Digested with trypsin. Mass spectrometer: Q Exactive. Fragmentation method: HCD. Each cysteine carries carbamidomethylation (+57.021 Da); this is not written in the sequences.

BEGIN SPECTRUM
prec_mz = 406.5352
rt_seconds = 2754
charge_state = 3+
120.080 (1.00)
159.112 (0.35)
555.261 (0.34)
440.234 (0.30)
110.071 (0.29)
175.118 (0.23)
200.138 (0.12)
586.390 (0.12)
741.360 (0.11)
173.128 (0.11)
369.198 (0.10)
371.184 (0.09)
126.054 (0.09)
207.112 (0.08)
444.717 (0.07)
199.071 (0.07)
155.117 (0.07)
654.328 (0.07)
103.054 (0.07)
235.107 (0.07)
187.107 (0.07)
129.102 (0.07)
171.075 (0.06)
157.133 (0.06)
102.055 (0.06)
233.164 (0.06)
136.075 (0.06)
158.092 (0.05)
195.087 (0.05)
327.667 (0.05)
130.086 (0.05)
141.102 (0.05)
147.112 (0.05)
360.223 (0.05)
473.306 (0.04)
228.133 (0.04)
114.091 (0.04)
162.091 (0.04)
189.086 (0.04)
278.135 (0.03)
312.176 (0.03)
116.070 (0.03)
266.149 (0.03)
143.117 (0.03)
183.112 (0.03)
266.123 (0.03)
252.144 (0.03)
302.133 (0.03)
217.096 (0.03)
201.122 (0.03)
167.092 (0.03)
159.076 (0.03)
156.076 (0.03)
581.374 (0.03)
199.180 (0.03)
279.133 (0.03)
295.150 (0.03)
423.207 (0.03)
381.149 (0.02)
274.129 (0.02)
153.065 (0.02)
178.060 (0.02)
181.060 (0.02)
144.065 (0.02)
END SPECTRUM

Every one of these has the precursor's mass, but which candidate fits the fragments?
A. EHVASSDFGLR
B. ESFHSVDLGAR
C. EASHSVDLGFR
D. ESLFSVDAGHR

Result: D, ESLFSVDAGHR. Looking at matched b and y ions, we get 1 for A, 2 for B, 1 for C and 11 for D.

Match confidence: 0.99
Peak assignments:
y_1	175.12
y_2	312.18
y_3	369.20
y_4	440.23
y_5	555.26
y_5^2	278.14
y_6	654.33
y_6^2	327.67
y_7	741.36
y_7^2	371.18
y_8^2	444.72
y_1-NH3	158.09
y_2-NH3	295.15
y_4-NH3	423.21
b_2-H2O	199.07
a_1	102.06
a_2	189.09
int. SV-CO	159.11
int. GH-CO	167.09
int. SL-CO	173.13
int. SL-H2O	183.11
int. SV	187.11
int. GH	195.09
int. SL	201.12
int. FS-CO	207.11
int. FS-H2O	217.10
int. FS	235.11
int. AGH	266.12
int. SVD	302.13
int. DAGH	381.15
Imm-H	110.07
Imm-F	120.08